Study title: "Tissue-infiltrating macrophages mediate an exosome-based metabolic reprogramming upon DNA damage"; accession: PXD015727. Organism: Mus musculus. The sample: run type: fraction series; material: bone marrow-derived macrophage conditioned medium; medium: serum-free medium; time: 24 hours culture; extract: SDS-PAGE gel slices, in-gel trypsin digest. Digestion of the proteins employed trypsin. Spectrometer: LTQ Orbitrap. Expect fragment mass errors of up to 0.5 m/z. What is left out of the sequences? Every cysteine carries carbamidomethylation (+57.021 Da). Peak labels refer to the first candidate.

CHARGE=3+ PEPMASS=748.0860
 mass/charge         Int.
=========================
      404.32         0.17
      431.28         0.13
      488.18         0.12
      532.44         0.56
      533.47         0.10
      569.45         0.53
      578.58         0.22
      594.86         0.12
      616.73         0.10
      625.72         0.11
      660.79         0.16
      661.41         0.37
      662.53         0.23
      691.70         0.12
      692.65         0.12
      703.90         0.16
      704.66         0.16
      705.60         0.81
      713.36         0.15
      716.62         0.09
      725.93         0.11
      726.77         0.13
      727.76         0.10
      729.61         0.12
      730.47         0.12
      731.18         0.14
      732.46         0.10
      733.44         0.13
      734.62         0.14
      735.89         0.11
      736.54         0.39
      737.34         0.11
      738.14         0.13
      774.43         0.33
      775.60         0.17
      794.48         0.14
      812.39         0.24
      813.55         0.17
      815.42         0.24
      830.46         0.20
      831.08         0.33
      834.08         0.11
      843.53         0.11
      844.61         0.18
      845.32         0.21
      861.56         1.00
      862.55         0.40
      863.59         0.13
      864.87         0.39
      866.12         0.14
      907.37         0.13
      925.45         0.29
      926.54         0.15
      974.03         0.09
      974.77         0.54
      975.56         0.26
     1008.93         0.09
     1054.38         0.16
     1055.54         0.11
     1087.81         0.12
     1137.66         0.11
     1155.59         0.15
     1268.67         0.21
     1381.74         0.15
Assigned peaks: {"404.32": "y3", "431.28": "y7^2", "532.44": "y4", "533.47": "y4 M+1", "569.45": "b10-H2O^2", "578.58": "b10^2", "594.86": "y10^2", "661.41": "y5", "691.70": "b12^2", "713.36": "b6", "774.43": "y6", "775.60": "y6 M+1", "794.48": "b7-H2O", "812.39": "b7", "830.46": "y14^2", "843.53": "y7-H2O", "861.56": "y7", "862.55": "y7 M+1", "925.45": "b8", "926.54": "b8 M+1", "974.77": "y8", "1087.81": "y9", "1137.66": "b10-H2O", "1155.59": "b10", "1268.67": "b11", "1381.74": "b12"}
Peptide call: EGRLQEVIETLLSLEKQTR 99%
Molecular formula: C96H168N28O33 | Calculated mass: 2241.2329 Da | Mass error: +1.5 ppm | Cleavages seen: 12 of 18 | Protein: 26S proteasome non-ATPase regulatory subunit 12 (Psmd12, Q9D8W5) | Measured neutral mass: 2241.236 Da | Order not shown by the fragments: E1-Q5, Q17-R19